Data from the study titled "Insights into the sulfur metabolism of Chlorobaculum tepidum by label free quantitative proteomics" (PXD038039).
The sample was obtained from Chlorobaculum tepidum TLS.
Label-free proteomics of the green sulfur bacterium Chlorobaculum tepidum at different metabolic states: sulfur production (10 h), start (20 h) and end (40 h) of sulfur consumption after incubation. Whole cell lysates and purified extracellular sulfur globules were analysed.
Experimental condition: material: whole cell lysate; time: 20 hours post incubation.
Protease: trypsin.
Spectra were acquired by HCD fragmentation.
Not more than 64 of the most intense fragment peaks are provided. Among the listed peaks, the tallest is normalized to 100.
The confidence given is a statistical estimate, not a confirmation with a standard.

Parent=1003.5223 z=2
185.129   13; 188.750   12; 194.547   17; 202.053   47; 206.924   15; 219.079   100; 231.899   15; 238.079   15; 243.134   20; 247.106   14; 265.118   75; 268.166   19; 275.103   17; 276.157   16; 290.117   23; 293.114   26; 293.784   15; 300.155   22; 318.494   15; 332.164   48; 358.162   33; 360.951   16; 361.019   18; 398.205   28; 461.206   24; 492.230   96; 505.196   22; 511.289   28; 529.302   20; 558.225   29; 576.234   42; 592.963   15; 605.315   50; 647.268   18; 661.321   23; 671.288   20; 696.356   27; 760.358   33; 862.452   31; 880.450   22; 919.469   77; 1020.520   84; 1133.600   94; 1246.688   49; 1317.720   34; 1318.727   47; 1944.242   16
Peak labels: y2 +EK (276.16); y4 +SE (492.23); y5 +I (605.32); y8 +GTV (862.45); y9 +G (919.47); y10 +T (1020.52); y11 +L (1133.60); y12 +I (1246.69); y13 +A (1317.72); b2 +AM[+15.9949] (219.08); b3 +L (332.16); b4 +E (461.21); b5 +D (576.23); b7 +IA (760.36); b3-64 (268.17); b5-18 (558.23); b7-64 (696.36); int IA (185.13); int LE (243.13); int DIA (300.16); int LED (358.16); int M[+15.9949]LED (505.20); y13 M+1 (1318.73)
First choice: AM[+15.9949]LEDIAILTGGTVISEEK
Confidence: very high
Modifications: oxidation on M2
Molecular formula: C86H148N20O32S
Monoisotopic mass: 2005.0289 Da
Error: +0.6 ppm
Explained intensity: 66%
Bonds covered: 13 of 18
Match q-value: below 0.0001
Protein: Chaperonin GroEL (groEL, Q8KF02)
Protein positions: 287-305
Protein's organism: Chlorobaculum tepidum